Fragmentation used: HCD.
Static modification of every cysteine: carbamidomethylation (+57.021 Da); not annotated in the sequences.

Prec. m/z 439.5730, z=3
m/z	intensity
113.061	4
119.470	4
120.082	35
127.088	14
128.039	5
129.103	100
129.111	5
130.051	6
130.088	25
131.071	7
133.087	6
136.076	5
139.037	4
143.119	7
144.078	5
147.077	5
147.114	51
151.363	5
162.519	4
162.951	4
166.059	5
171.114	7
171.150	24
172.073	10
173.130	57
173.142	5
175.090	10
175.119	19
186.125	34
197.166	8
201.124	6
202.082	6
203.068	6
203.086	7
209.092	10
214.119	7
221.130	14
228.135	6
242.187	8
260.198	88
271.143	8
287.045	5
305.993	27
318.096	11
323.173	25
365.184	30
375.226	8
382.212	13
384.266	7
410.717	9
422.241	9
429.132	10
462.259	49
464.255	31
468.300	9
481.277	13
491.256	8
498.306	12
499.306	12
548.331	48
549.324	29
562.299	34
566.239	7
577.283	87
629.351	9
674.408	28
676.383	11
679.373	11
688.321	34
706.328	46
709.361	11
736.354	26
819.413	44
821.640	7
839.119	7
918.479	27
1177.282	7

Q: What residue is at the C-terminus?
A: Lysine, i.e. K.

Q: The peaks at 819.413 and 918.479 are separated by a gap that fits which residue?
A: The residue matching the gap of 99.066 is valine (V), residue mass 99.068.

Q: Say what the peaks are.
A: y_1 +K (147.11), y_2 +L (260.20), y_3 +D (375.23), y_4 +S (462.26), y_5 +D (577.28), y_6 +E (706.33), y_7 +L (819.41), y_8 +V (918.48), b_2 +(carb)-VQ (271.14), b_4 +KV (498.31), y_1-H2O (129.10), y_1-NH3 (130.09), y_2-H2O (242.19), y_6-H2O (688.32), b_3-NH3 (382.21), b_4-NH3 (481.28), DSD internal (318.10)

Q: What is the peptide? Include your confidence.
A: (carb)-VQKVLEDSDLK [confident, 99%]

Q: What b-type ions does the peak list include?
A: b2 and b4.

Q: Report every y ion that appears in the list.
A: y1, y2, y3, y4, y5, y6, y7 and y8.